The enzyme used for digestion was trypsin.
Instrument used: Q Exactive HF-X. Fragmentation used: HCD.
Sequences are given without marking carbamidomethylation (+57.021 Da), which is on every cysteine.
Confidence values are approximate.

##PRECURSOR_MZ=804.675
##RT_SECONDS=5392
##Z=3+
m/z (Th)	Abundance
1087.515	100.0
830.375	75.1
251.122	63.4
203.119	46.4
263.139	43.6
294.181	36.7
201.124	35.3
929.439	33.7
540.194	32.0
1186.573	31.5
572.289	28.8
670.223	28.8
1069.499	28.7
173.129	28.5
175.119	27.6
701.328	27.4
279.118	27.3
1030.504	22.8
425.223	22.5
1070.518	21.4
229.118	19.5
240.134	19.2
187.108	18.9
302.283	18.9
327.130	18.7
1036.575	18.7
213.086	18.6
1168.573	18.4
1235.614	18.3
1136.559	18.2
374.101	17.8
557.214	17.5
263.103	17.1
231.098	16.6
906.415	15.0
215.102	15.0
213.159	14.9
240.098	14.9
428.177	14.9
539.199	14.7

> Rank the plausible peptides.
1. FMEDM[Oxidation]PDNTEVGTVEEFMFK (confidence 95%)

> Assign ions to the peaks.
ion	m/z
int TV-28	173.129
int TV	201.124
int PD	213.086
int EV	229.118
int TE	231.098
a2	251.122
b2	279.118
y2	294.181
int PDN	327.130
y3	425.223
int PDNT	428.177
y4	572.289
b5	670.223
y5	701.328
y6	830.375
y7	929.439
y8	1030.504
y9-18	1069.499
y9	1087.515
y10-18	1168.573
y10	1186.573